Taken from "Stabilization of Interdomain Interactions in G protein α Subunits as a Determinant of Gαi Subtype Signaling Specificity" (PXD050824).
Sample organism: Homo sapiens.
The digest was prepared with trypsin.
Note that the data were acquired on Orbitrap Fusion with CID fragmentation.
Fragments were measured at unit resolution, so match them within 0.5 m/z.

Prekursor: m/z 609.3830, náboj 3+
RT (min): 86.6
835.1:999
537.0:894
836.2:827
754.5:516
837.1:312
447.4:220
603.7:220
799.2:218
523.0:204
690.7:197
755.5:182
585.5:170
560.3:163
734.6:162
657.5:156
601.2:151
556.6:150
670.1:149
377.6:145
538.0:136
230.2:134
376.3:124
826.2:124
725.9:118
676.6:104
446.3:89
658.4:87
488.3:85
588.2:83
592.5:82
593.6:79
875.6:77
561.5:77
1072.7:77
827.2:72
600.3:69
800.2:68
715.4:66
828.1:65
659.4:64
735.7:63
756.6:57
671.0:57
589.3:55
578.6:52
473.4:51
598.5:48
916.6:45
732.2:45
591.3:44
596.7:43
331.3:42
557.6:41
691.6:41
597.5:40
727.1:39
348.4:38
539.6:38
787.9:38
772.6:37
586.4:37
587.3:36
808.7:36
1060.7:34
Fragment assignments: 537.0 -> b(5)^2+ | 754.5 -> y(5) | 447.4 -> y(2) | 603.7 -> precursor-H2O^3+ | 690.7 -> b(8)^2+ | 755.5 -> y(5) iso1 | 585.5 -> b(6)^2+ | 560.3 -> y(3) | 734.6 -> y(9)^2+ | 657.5 -> y(4) | 601.2 -> b(3) | 556.6 -> y(6)^2+ | 670.1 -> y(8)^2+ | 377.6 -> y(5)^2+ | 376.3 -> y(1) | 658.4 -> y(4) iso1 | 488.3 -> b(2) | 1072.7 -> b(5) | 715.4 -> b(4) | 331.3 -> a(1)
Sequence: (+229.16)-EEINK(+229.16)PPIAK(+229.16)
P(correct): 0.99
Molecular formula: C75[13C]12H147N16[15N]3O22
Calculated monoisotopic mass: 1825.1282 Da
Precursor error: -0.5 ppm
Share of listed intensity explained: 44%
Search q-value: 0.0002
Protein's organism: Homo sapiens
Observed mass: 1825.127 Da